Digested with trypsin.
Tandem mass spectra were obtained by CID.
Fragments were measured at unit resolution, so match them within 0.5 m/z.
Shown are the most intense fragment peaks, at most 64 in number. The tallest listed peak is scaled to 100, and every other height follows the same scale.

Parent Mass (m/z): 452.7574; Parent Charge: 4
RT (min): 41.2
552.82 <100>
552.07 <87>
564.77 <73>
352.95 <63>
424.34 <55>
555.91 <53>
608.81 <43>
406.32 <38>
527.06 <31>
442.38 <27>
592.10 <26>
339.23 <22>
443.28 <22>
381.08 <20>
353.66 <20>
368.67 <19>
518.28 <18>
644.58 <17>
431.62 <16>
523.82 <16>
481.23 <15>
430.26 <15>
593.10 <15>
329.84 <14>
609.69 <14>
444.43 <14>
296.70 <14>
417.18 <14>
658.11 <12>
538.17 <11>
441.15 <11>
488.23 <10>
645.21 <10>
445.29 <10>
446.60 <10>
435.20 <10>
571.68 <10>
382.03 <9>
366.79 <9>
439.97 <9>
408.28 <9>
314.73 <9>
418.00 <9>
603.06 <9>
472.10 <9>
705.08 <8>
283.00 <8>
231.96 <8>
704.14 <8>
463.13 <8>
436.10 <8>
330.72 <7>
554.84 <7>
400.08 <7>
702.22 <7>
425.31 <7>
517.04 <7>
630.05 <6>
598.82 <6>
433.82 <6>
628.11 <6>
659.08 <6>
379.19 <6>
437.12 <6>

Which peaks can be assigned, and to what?
m/z 296.70: b5²⁺
m/z 381.08: y3
m/z 406.32: y12³⁺
m/z 417.18: b8²⁺
m/z 424.34: y8²⁺
m/z 463.13: b4
m/z 488.23: y9²⁺
m/z 523.82: y10²⁺
m/z 552.07: y11²⁺
m/z 608.81: y12²⁺

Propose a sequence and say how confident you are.
1. LHVIELGAQPGKPSFSK (near certain)

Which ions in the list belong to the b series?
b4, b5 and b8.